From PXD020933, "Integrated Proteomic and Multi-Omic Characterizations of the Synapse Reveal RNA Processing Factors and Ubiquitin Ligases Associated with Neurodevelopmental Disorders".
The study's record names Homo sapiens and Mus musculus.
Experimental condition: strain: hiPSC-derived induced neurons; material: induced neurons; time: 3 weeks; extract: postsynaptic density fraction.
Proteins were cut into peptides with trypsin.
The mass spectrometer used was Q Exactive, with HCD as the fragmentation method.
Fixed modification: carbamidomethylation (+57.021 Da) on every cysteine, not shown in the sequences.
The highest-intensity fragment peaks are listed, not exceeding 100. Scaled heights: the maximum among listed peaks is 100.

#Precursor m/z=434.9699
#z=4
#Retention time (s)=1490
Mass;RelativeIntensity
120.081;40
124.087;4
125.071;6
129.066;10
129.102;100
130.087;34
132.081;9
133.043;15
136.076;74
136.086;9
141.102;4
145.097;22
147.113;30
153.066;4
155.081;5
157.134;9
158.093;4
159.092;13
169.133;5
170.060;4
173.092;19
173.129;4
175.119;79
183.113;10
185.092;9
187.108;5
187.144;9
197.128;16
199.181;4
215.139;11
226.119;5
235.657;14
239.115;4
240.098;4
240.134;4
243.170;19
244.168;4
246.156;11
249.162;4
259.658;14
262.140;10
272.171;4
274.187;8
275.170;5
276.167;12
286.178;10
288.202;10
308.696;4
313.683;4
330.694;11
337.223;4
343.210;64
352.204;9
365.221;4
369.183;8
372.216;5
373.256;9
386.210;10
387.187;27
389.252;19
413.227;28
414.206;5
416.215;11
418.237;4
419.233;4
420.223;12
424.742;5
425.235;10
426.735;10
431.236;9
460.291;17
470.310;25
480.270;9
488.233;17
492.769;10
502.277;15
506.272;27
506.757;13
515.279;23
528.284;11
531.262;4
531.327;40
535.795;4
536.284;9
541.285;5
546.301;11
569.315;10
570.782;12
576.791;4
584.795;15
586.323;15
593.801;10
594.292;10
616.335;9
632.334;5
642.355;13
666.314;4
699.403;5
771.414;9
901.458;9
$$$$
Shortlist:
  LKGHTSFVNSCYPAR [0.99]
Chemical formula: C76H117N23O22S; Matched intensity: 28%; Bonds covered: 7 of 14; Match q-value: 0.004; Stretches of unproven order: L1-F7, V8-N9
Marked peaks: imm F = 120.081 | imm C(cam) = 133.043 | imm Y = 136.076 | b3-H2O^2+ = 141.102 | y1-NH3 = 158.093 | y1 = 175.119 | y2 = 246.156 | y3 = 343.210 | b7^2+ = 386.210 | b4-NH3 = 419.233 | b8-H2O^2+ = 426.735 | b9^2+ = 492.769 | y4 = 506.272 | b10^2+ = 536.284 | y5 = 666.314 | b7 = 771.414